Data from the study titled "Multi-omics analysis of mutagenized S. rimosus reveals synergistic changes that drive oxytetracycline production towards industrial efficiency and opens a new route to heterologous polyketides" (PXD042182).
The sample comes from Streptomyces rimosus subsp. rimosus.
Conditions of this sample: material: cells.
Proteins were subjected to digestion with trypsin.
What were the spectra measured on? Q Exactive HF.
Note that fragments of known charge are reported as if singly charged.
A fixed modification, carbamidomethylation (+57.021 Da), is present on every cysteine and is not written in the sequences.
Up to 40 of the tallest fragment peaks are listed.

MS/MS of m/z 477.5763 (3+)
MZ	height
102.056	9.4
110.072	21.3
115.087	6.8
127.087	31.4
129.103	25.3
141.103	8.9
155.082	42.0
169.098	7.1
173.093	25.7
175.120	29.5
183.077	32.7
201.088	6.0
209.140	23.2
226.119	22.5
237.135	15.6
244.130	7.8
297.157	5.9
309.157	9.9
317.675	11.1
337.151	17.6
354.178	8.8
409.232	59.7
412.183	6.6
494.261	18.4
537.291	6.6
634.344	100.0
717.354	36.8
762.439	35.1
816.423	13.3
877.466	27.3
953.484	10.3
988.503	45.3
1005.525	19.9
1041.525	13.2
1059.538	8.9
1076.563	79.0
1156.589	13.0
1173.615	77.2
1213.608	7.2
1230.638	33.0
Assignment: EAGPAQDKPQPHR [confident]
Mods: none
Calculated monoisotopic mass: 1429.7062 Da
Mass error: +0.6 ppm
Share of listed intensity explained: 84%
Backbone bonds with an ion: 10 of 12
Source protein: Uncharacterized protein (SRIMR7_24310, A0ABY3Z4N7)
Residues the ladder does not order: E1-A2, P11-H12
Labelled peaks: y(5) = 634.34; y(9) = 1076.56; y(10) = 1173.62; y(3) = 409.23; y(8)-NH3 = 988.50; internal GP = 155.08; y(6) = 762.44; y(11) = 1230.64; b(2)-H2O = 183.08; internal GP-CO = 127.09; y(1) = 175.12; y(7) = 877.47; a(2) = 173.09; internal PQ = 226.12; H immonium = 110.07; y(8) = 1005.53; y(8)-H2O^2 = 494.26; b(4)-H2O = 337.15; y(10)-NH3 = 1156.59; y(5)^2 = 317.68; a(1) = 102.06; internal PA-CO = 141.10; y(9)-NH3 = 1059.54; internal GPAQ = 354.18; internal DK = 244.13; y(11)-NH3 = 1213.61; internal PA = 169.10; y(4) = 537.29; internal PAQD = 412.18; b(2) = 201.09; internal PAQ = 297.16